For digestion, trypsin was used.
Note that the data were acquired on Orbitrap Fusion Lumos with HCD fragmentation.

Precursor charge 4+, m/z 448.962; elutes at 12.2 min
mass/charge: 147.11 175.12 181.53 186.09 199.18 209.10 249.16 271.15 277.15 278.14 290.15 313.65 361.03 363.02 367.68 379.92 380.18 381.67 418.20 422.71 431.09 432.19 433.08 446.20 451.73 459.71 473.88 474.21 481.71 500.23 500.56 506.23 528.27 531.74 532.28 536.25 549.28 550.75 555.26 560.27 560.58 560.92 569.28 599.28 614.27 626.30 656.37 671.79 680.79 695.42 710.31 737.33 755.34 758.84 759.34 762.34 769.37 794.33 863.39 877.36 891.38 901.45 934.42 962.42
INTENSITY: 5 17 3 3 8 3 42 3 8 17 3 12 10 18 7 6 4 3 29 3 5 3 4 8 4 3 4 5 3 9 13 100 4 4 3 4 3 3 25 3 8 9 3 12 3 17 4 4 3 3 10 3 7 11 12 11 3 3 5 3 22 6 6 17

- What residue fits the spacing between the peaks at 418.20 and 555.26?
  The gap amounts to 137.06; the matching residue is histidine (H) at residue mass 137.06.

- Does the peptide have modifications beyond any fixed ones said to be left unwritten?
  Nope.

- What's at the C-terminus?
  Arginine [R].

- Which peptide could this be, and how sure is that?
  IYPSREEYEAHQDR
Match confidence: secure

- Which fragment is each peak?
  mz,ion
175.12,y1
290.15,y2
418.20,y3
555.26,y4
278.14,y4^2+
626.30,y5
313.65,y5^2+
755.34,y6
459.71,y7^2+
710.31,y11^2+
473.88,y11^3+
758.84,y12^2+
506.23,y12^3+
379.92,y12^4+
560.58,y13^3+
277.15,b2
737.33,y6-H2O
249.16,a2
209.10,int. AH
599.28,int. PSREE
762.34,int. PSREEY
380.18,y12^4+ M+1
474.21,y11^3+ M+1
560.92,y13^3+ M+1
759.34,y12^2+ M+1